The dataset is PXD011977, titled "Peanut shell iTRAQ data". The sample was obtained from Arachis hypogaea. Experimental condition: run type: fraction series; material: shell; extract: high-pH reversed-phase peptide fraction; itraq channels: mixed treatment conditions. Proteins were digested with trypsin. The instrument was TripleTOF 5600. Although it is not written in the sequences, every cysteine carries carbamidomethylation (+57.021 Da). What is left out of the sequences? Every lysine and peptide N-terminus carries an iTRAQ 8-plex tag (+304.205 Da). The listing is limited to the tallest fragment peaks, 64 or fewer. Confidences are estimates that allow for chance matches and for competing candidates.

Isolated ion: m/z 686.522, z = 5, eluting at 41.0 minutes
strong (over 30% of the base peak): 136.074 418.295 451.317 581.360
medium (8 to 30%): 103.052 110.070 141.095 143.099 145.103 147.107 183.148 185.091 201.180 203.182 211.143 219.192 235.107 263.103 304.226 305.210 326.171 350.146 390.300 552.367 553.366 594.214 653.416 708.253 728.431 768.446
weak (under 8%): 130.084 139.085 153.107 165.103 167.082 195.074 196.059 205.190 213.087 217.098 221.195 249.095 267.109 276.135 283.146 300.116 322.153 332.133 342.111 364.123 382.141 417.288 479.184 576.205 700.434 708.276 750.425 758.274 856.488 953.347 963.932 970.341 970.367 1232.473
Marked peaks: {"y1 +K": 451.317, "y2 +T": 552.367, "y3 +T": 653.416, "y4 +D": 768.446, "b1 +L": 418.295, "b2 +Y": 581.360, "b3 +F": 728.431, "b4 +Q": 856.488, "b13(2+)": 963.932, "y4-H2O": 750.425, "a1": 390.300, "a2": 553.366, "a3": 700.434, "int(PL-CO)": 183.148, "int(DP-CO)": 185.091, "int(PL)": 211.143, "int(DP)": 213.087, "int(FD-CO)": 235.107, "int(FD)": 263.103, "int(HE)": 267.109, "int(FQ)": 276.135, "int(DPL)": 326.171, "int(PDH)": 350.146, "int(PDHED)": 594.214, "H immonium": 110.070, "Y immonium": 136.074, "whole tag": 305.210}
Best candidate: LYFQTM[Oxidation]DPDHEDNFDFDPLDTTK (90%)
PTMs: oxidation on M6; Elemental formula: C139[13C]14H222N34[15N]2O51S; Calculated monoisotopic mass: 3427.6016 Da; Explained intensity: 68%; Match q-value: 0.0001; Source protein: Catalase (Ahy_A08g037744, A0A445BRP0); Species: Arachis hypogaea